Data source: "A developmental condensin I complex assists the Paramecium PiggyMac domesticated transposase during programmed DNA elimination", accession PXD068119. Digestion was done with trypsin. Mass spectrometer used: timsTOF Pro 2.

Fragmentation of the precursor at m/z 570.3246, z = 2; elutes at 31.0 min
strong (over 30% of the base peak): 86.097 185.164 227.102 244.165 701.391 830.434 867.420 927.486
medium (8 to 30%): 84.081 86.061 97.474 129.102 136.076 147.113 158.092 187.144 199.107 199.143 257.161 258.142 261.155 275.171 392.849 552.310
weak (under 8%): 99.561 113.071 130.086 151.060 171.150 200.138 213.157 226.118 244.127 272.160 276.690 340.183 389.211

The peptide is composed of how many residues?
It contains 11 residues.

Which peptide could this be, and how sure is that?
  VIPEIQAQGGK	firm

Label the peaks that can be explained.
y9 (927.486); L/I immonium (86.097); y7 (701.391); a2 (185.164); y8 (830.434); internal PE (227.102); y3 (261.155); internal PE-CO (199.107); y1 (147.113); K-NH3 immonium (84.081); y1-H2O (129.102); b2 (213.157); y3-NH3 (244.127); y1-NH3 (130.086); internal IPE (340.183); y4 (389.211)

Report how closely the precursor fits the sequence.
That is an error of 0.0 ppm, since the calculated m/z is 570.3246.

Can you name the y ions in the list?
y1, y3, y4, y7, y8 and y9.

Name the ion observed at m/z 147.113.
m/z 147.113 is labelled y1, which refers to the last residue (K), charge 1+.